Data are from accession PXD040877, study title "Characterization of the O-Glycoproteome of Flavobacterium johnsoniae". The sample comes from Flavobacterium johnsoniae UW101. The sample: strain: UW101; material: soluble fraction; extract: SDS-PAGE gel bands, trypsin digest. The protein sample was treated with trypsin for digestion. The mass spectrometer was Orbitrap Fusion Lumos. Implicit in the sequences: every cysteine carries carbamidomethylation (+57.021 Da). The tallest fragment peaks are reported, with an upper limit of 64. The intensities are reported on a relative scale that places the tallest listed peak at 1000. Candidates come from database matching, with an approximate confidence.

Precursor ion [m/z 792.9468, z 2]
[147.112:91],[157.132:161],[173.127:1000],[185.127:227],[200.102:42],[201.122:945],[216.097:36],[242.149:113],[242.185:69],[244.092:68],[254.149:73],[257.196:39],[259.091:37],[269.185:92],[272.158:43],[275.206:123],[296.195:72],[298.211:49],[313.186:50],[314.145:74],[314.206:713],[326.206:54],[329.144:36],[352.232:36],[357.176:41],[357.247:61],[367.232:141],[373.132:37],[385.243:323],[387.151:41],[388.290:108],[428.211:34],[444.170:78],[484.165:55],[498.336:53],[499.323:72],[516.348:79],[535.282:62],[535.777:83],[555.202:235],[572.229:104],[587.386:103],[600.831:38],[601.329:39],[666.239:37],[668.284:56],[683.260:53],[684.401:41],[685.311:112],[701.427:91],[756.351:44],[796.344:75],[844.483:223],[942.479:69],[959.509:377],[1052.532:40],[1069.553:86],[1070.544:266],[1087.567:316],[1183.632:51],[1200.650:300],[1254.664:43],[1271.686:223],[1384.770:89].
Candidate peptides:
1. SILALQDE(+14.02)NAQLKK [90%]
Bonds covered: 12 of 13
From protein: Alanine--tRNA ligase (alaS, A5FIP9)
Observed mass: 1583.879 Da
Stretches of unproven order: S1-I2
Fragment assignments:
* 147.11 = y1
* 275.21 = y2
* 388.29 = y3
* 516.35 = y4
* 587.39 = y5
* 701.43 = y6
* 844.48 = y7
* 959.51 = y8
* 1087.57 = y9
* 1200.65 = y10
* 600.83 = y10++
* 1271.69 = y11
* 1384.77 = y12
* 201.12 = b2
* 314.21 = b3
* 385.24 = b4
* 1069.55 = b10
* 257.20 = y2-H2O
* 498.34 = y4-H2O
* 499.32 = y4-NH3
* 684.40 = y6-NH3
* 942.48 = y8-NH3
* 1070.54 = y9-NH3
* 535.28 = y9-H2O++
* 535.78 = y9-NH3++
* 1183.63 = y10-NH3
* 1254.66 = y11-NH3
* 296.20 = b3-H2O
* 367.23 = b4-H2O
* 173.13 = a2
* 357.25 = a4
* 157.13 = int LA-CO
* 185.13 = int LA
* 200.10 = int AQ
* 216.10 = int QD-CO
* 242.15 = int LQ
* 242.19 = int LK
* 244.09 = int QD
* 259.09 = int DE(+14.02)
* 298.21 = int ILA
* 313.19 = int ALQ
* 314.15 = int NAQ
* 329.14 = int E(+14.02)NA
* 357.18 = int LQD
* 373.13 = int DE(+14.02)N
* 387.15 = int QDE(+14.02)
* 428.21 = int ALQD
* 444.17 = int DE(+14.02)NA
* 601.33 = y10++ M+1